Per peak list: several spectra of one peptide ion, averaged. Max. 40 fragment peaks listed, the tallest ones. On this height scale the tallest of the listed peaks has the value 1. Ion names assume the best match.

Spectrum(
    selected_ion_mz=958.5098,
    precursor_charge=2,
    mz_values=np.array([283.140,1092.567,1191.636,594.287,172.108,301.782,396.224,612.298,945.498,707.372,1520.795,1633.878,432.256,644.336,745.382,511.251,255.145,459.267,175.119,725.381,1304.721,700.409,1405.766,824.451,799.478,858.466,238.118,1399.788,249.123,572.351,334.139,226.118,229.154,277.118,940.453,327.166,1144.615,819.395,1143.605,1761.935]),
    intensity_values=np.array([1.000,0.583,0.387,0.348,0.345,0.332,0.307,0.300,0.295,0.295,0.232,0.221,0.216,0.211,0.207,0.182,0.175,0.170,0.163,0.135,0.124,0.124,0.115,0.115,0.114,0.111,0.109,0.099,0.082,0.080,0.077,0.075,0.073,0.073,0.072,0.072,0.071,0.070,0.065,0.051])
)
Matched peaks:
175.119 → y1
432.256 → y4
644.336 → y6
745.382 → y7
858.466 → y8
945.498 → y9
1092.567 → y10
1191.636 → y11
1304.721 → y12
1405.766 → y13
1520.795 → y14
1633.878 → y15
1761.935 → y16
283.140 → b2
396.224 → b3
511.251 → b4
612.298 → b5
725.381 → b6
824.451 → b7
594.287 → b5-18
707.372 → b6-18
255.145 → a2
Rank 1: (+57.02)-PQIDTLVFSITPDASVR [0.99]
Modified residues: carbamidomethylation on the N-terminus; Formula: C85H138N22O28; Theoretical neutral mass: 1915.0051 Da; Intensity explained: 73%; Bond coverage: 13 of 16; Source protein: Dipeptide-binding protein (dppA, P23847); Protein positions: 237-253; Organism: Escherichia coli

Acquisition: Sample origin: Escherichia coli. The method of fragmentation was HCD.